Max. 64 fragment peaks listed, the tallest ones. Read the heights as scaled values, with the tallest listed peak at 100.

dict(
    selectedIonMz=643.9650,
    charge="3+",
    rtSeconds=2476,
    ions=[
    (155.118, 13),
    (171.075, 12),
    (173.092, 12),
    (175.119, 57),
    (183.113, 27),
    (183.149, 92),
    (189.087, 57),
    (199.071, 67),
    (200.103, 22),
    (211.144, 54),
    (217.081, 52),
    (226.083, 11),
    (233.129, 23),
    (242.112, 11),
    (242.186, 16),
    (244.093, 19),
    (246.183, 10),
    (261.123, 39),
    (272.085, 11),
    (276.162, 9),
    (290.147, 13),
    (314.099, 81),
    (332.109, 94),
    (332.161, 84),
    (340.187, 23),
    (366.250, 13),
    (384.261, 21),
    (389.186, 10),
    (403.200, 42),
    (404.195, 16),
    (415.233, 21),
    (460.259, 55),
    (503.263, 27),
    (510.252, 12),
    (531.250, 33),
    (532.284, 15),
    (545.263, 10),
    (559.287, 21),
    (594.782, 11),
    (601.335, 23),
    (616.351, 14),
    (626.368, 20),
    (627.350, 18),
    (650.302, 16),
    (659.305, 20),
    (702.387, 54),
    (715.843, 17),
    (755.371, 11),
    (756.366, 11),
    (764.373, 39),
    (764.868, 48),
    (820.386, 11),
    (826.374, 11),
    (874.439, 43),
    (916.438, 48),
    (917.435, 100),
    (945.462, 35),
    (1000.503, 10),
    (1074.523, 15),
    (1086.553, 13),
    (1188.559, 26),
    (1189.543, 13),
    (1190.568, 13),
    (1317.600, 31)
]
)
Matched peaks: 175.119 (y1 +R), 290.147 (y2 +D), 404.195 (y3 +N), 532.284 (y4 +K), 702.387 (y6 +GL), 874.439 (y8 +GN[Deamidated]), 945.462 (y9 +A), 1074.523 (y10 +E), 1188.559 (y11 +N), 594.782 (y11^2), 1317.600 (y12 +E), 659.305 (y12^2), 715.843 (y13^2 +I), 764.373 (y14^2 +P), 217.081 (b2 +DT), 332.109 (b3 +D), 627.350 (y5-H2O), 650.302 (y12-H2O^2), 755.371 (y14-H2O^2), 199.071 (b2-H2O), 314.099 (b3-H2O), 189.087 (a2), 183.149 (internal PI-CO), 211.144 (internal PI), 226.083 (internal EN-H2O), 242.186 (internal LK), 244.093 (internal EN), 340.187 (internal PIE)
Best match: DTDAPIENEAGN[Deamidated]GLKNDR [confident, 98%]
Modifications: deamidation on N12
Chemical formula: C77H124N24O34
Error: +1.0 ppm
Share of listed intensity explained: 53%
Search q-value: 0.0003
Protein match: Peptidyl-prolyl cis-trans isomerase (ppiB, Q1LPF8)
Location: 65-82
Observed mass: 1928.873 Da
Order taken from the database: D1-T2, G11-N12, G13-L14

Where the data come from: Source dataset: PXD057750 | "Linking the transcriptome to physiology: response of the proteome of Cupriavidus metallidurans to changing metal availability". Species of origin: Cupriavidus metallidurans CH34. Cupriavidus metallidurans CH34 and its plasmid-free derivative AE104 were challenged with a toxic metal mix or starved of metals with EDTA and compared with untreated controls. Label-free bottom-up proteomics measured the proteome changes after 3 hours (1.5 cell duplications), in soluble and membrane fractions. Sample conditions: medium: Tris-buffered mineral salt medium with sodium gluconate. Proteins were subjected to digestion with trypsin. Instrument: Orbitrap Exploris 480; fragmentation: HCD.